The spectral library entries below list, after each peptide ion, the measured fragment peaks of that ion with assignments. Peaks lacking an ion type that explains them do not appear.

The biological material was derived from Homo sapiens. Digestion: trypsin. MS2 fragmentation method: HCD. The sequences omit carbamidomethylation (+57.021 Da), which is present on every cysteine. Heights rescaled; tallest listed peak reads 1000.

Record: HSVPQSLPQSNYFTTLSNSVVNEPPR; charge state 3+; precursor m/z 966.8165
<pre>
[369.223, 1000] <y3>
[1098.552, 682] <y10>
[749.391, 673] <b7>
[731.382, 330] <b7-H2O>
[711.374, 316] <y6>
[1011.515, 283] <y9>
[324.166, 231] <b3>
[549.279, 220] <b5>
[612.309, 187] <y5>
[1211.637, 187] <y11>
[226.118, 176] <int PQ>
[810.455, 173] <y7>
[897.474, 165] <y8>
[1413.732, 160] <y13>
[974.493, 151] <b9>
[1312.691, 145] <y12>
[225.098, 137] <b2>
[1560.804, 136] <y14>
[743.370, 135] <b13^2>
[1081.519, 134] <y10-NH3>
[1239.631, 126] <y22^2>
[669.825, 119] <b12^2>
[1485.711, 110] <b13>
[498.263, 109] <y4>
</pre>
Confidence: 99%

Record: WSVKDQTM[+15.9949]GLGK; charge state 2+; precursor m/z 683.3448
<pre>
[204.134, 1000] <y2>
[865.412, 963] <y8>
[129.102, 936] <y1-H2O>
[355.176, 830] <b3-H2O>
[256.108, 583] <b2-H2O>
[993.500, 466] <y9>
[274.119, 403] <b2>
[801.415, 387] <y8-CH4SO>
[374.241, 352] <y4>
[159.092, 341] <imm. W>
[651.350, 314] <prec-CH4SO^2>
[228.171, 293] <int VK>
[616.310, 275] <b5>
[186.124, 250] <y2-H2O>
[147.113, 247] <y1>
[750.387, 241] <y7>
[1162.555, 218] <b10>
[622.330, 217] <y6>
[929.508, 192] <y9-CH4SO>
[521.278, 180] <y5>
[317.218, 171] <y3>
[598.294, 164] <b5-H2O>
[457.280, 94] <y5-CH4SO>
[1092.573, 92] <y10>
[558.325, 83] <y6-CH4SO>
[246.125, 81] <a2>
[373.188, 75] <b3>
[1049.476, 72] <b9>
[733.358, 66] <y7-NH3>
</pre>
Confidence: 99%

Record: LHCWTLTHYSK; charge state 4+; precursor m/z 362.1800
<pre>
[110.072, 1000] <imm. H>
[635.315, 720] <y5>
[251.150, 688] <b2>
[397.208, 542] <y3>
[534.268, 377] <y4>
[267.637, 304] <y4^2>
[318.161, 303] <y5^2>
[411.181, 295] <b3>
[129.103, 293] <y1-H2O>
[159.092, 255] <imm. W>
[402.177, 234] <int THY>
[234.145, 231] <y2>
[130.086, 222] <y1-NH3>
[147.113, 215] <y1>
[374.703, 199] <y6^2>
[516.258, 146] <y4-H2O>
[223.156, 145] <a2>
</pre>
Confidence: 99%